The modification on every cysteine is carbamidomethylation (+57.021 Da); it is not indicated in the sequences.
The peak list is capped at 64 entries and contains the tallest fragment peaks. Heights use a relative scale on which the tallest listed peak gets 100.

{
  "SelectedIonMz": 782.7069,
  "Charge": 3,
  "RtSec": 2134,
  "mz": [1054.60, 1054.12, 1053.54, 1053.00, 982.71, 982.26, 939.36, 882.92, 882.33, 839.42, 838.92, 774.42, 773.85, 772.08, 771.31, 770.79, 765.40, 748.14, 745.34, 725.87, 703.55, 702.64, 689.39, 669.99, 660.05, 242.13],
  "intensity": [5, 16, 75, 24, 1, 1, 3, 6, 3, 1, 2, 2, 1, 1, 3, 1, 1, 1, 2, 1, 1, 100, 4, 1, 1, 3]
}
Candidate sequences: {"LQPMISGDGQGTTDGEVDKNQR": "60%", "none of these": "40%"}
Peaks accounted for: 242.13 = b2, 702.64 = y20+++, 838.92 = y16++, 939.36 = y18++, 1053.00 = y20++

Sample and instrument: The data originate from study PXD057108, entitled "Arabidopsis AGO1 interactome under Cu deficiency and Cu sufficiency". Derived from Arabidopsis thaliana. Conditions of this sample: strain: Col-0; material: seedlings; time: 12 days growth; extract: Strep-Tactin affinity purification of TST-AGO1 complexes. Digestion was done with trypsin. Run on Orbitrap Fusion, fragmented with CID. Fragment tolerance: 0.5 m/z.